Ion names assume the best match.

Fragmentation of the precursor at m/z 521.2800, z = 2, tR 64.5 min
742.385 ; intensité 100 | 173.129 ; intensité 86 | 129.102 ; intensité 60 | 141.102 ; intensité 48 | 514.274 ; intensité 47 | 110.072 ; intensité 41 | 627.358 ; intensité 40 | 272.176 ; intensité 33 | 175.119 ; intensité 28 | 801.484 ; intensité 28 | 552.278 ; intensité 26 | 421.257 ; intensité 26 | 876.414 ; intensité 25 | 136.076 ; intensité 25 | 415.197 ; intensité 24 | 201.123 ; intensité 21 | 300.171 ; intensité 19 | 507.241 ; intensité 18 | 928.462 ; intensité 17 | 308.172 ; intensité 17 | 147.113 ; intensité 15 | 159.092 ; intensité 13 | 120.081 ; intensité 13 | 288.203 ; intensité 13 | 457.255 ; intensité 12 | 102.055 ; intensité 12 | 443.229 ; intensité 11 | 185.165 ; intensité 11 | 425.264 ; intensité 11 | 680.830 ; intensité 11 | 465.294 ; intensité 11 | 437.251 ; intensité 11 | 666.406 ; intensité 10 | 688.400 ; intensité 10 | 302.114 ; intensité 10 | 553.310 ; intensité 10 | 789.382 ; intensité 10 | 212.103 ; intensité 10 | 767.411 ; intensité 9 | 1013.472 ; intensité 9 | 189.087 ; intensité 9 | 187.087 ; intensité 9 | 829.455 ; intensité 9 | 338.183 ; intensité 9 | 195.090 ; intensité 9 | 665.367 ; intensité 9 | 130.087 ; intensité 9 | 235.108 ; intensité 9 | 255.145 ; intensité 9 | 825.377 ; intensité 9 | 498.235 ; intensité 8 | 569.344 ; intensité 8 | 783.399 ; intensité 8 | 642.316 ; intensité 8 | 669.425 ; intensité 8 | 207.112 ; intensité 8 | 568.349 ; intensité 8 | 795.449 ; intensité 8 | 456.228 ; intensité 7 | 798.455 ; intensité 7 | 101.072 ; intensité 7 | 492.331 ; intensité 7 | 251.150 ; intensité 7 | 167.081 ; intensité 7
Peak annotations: y1 +R (175.12), y2 +P (272.18), y4 +GQ (457.26), y5 +G (514.27), y6 +I (627.36), y7 +D (742.39), y8 +W (928.46), b2 +LW (300.17), b3 +D (415.20), y2-NH3 (255.15), y8-NH3²⁺ (456.23), imm Q (101.07), imm W (159.09)
Match: LWDIGGQPR - about even, 50%; IWDIGGQPR - about even, 50%
Probably co-isolated: HGLLVPNNTTDQELQHIR [z=4] - b2 (195.09), y2 (288.20), b3 (308.17), b4 (421.26), y3 (425.26), y5 (666.41), y6 (795.45)

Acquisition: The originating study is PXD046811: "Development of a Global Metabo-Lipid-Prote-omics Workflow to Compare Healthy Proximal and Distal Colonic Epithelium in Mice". The sample was prepared from Mus musculus. Experimental condition: genotype: wild type; health: healthy. Proteins were digested with trypsin. Instrument: Q Exactive HF-X (fragmentation by HCD).